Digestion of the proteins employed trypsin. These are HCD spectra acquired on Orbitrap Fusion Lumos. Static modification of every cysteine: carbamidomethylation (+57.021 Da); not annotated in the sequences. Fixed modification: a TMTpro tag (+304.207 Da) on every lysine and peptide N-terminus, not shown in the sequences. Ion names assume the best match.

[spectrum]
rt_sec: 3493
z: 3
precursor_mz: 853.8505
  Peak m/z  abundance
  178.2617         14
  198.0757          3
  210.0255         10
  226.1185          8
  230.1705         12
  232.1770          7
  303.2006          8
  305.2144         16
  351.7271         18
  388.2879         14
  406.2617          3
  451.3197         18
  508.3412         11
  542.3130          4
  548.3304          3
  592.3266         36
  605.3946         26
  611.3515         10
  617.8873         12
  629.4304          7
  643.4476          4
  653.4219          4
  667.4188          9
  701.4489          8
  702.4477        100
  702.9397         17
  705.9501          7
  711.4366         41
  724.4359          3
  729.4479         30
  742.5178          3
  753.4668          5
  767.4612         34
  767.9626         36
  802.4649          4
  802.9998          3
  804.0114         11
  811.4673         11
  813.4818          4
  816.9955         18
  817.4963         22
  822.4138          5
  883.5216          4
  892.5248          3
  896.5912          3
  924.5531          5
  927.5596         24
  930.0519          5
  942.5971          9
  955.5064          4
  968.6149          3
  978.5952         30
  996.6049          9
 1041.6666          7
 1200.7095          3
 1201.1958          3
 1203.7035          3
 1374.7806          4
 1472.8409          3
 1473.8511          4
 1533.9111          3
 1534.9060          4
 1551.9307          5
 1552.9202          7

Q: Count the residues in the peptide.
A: 16 residues.

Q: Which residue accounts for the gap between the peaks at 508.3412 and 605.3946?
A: The observed gap, 97.0534, agrees with the residue mass of proline (P), 97.0528.

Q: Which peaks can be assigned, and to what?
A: 226.1185 (int PQ) | 303.2006 (y3++) | 305.2144 (intact tag) | 351.7271 (y4++) | 406.2617 (b1) | 451.3197 (y1) | 508.3412 (y2) | 592.3266 (b3) | 605.3946 (y3) | 617.8873 (b6++) | 643.4476 (int PIK) | 667.4188 (b7++) | 702.4477 (y4) | 702.9397 (b8++) | 742.5178 (int PIKV) | 767.4612 (b9++) | 767.9626 (b9++ isotope) | 802.4649 (b5) | 813.4818 (y5-NH3) | 816.9955 (b10++) | 817.4963 (b10++ isotope) | 927.5596 (y6) | 942.5971 (int PIKVAE) | 1533.9111 (b9) | 1534.9060 (b9 isotope)

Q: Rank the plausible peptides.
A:
1) TADPIKVAEVPQPPGK	99%

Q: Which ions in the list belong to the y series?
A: y1, y2, y3, y4 and y6.

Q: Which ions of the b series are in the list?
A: b1, b3, b5, b6, b7, b8, b9 and b10.

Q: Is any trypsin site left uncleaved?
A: After K6; 1 in total.

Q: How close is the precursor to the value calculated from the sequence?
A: Expected m/z 853.8491; deviation +1.7 ppm.